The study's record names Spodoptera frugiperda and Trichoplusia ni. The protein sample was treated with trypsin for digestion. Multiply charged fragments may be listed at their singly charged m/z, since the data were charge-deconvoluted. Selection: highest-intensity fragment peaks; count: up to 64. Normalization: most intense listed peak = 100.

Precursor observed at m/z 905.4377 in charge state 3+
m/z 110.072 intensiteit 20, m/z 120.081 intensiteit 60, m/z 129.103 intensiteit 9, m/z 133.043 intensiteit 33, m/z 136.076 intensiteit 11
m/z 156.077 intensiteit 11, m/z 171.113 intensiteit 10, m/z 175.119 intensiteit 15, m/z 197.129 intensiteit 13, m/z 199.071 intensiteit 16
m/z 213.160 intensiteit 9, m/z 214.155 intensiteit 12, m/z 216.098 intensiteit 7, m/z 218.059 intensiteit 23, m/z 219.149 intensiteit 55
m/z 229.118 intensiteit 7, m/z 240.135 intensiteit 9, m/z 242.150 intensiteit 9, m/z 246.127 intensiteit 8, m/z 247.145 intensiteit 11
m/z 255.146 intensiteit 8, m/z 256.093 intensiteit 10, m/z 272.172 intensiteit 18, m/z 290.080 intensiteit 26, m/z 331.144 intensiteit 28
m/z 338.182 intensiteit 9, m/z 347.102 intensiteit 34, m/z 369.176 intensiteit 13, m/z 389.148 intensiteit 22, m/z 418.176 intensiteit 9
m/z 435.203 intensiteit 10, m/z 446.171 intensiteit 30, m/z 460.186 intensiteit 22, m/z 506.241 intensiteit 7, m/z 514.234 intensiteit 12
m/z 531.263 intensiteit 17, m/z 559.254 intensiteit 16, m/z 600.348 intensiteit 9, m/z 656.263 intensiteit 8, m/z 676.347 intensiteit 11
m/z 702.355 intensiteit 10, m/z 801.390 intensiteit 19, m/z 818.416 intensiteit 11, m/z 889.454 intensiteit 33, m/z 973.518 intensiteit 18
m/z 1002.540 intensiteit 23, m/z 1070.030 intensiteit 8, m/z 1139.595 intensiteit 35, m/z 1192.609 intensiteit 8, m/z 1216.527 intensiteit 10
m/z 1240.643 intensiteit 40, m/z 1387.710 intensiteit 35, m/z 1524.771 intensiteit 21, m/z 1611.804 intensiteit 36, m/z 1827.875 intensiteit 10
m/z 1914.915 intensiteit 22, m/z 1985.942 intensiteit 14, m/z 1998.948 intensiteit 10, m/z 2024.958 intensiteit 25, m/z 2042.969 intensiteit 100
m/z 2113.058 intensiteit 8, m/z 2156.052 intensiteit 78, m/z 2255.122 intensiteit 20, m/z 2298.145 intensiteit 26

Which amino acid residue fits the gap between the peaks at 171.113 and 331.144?
The separation is 160.031, consistent with cysteine (C) with carbamidomethylation at residue mass 160.031.

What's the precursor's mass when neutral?
(m/z − 1.00728) × 3 = 2713.291 Da.

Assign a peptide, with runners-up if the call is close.
- IGC[Carbamidomethyl]EVIGASTDSHFTHLAW[Dioxidation]INTPR [90%]

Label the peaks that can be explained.
175.119: y(1)
272.172: y(2)
600.348: y(5)
818.416: y(6)
889.454: y(7)
1002.540: y(8)
1139.595: y(9)
1240.643: y(10)
1387.710: y(11)
1524.771: y(12)
1611.804: y(13)
1827.875: y(15)
1914.915: y(16)
1985.942: y(17)
2042.969: y(18)
2156.052: y(19)
2255.122: y(20)
171.113: b(2)
331.144: b(3)
460.186: b(4)
559.254: b(5)
255.146: y(2)-NH3
801.390: y(6)-NH3
2024.958: y(18)-H2O
531.263: a(5)
213.160: internal VI
216.098: internal NT
218.059: internal GC[Carbamidomethyl]
229.118: internal EV
242.150: internal IGA
290.080: internal C[Carbamidomethyl]E
347.102: internal GC[Carbamidomethyl]E
389.148: internal C[Carbamidomethyl]EV
446.171: internal GC[Carbamidomethyl]EV
110.072: imm H
120.081: imm F
133.043: imm C(cam)

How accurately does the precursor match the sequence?
The theoretical m/z is 905.4379, which gives an error of -0.2 ppm.

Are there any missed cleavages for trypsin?
No missed sites.

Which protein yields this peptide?
thioredoxin-dependent peroxiredoxin (SFRICE_011143, A0A2H1VCM4, Spodoptera frugiperda), residues 223 to 246 (not unique: other genes encoding it, 1).